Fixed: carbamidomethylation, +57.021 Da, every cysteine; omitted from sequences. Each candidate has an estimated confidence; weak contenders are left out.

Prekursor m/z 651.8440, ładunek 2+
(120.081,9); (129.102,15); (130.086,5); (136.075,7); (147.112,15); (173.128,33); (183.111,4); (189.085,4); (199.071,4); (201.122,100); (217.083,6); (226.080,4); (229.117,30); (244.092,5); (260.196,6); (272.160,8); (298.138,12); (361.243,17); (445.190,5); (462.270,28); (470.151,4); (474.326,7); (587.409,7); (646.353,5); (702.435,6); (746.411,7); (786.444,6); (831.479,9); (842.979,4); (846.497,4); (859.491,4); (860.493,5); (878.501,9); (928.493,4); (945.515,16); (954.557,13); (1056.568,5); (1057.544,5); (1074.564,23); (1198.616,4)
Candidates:
#1 DLENEDLLTLK | firm, 99%
Chemical formula: C56H95N13O22 | Precursor error: +1.5 ppm | Explained intensity: 59% | Bond coverage: 9 of 10 | From protein: RBR-type E3 ubiquitin transferase (ari-1.2, O01964) | Protein's organism: Caenorhabditis elegans | Residues whose order the peaks leave open: D1-L2
Explained peaks:
147.11  y1
260.20  y2
361.24  y3
474.33  y4
587.41  y5
702.44  y6
831.48  y7
945.52  y8
1074.56  y9
229.12  b2
129.10  y1-H2O
130.09  y1-NH3
928.49  y8-NH3
1057.54  y9-NH3
201.12  a2
226.08  int EN-H2O
244.09  int EN

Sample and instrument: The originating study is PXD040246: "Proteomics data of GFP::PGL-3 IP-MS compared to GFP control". The sample originates from Caenorhabditis elegans. Recorded for this sample: material: embryos; treatment: heat stress (26 °C); extract: GFP-Trap immunoprecipitation. Cleavage enzyme: trypsin. Spectra from Orbitrap Exploris 480, fragmentation method HCD.